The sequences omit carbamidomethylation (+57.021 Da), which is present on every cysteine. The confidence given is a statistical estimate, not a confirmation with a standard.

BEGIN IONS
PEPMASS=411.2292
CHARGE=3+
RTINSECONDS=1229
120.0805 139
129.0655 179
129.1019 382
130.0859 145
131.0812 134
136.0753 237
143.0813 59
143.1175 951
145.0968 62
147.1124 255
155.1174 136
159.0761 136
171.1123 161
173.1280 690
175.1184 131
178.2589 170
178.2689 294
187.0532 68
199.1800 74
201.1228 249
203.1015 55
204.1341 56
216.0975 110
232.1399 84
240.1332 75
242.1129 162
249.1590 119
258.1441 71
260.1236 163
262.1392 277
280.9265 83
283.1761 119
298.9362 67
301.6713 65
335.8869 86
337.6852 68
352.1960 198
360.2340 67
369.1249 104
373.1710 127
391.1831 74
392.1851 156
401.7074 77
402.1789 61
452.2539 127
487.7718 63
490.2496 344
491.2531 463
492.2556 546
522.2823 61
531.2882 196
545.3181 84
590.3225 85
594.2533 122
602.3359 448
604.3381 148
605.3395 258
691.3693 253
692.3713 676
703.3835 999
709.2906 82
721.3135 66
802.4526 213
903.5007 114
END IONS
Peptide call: GLSATVTGGQKGR (0.99)
Molecular formula: C50H90N18O18
Mass error: -1.8 ppm
Explained intensity: 41%
Protein: Myelin proteolipid protein (PLP1, A0A096NXY6)
Protein positions: 112-124
Measured neutral mass: 1230.666 Da
Order taken from the database: G1-L2, G9-Q10
Fragment assignments: y7 (703.38) | a2 (143.12) | b11-NH3(2+) (492.26) | y6 (602.34) | y8 (802.45) | y7(2+) (352.20) | y11(2+) (531.29) | internal SAT (260.12) | internal SAT-H2O (242.11) | b2 (171.11) | y1 (175.12) | y9(2+) (452.25) | y9 (903.50) | internal TGG (216.10) | y5 (545.32) | y2 (232.14) | b3-H2O (240.13) | b3 (258.14) | y3 (360.23) | y6(2+) (301.67) | y10(2+) (487.77) | y11-H2O(2+) (522.28)

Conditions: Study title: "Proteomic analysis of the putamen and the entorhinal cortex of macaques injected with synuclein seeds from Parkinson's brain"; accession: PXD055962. Recorded for this sample: organism: Papio (baboon). The protein sample was treated with trypsin for digestion. Instrument = Orbitrap Fusion Lumos; fragmentation = HCD.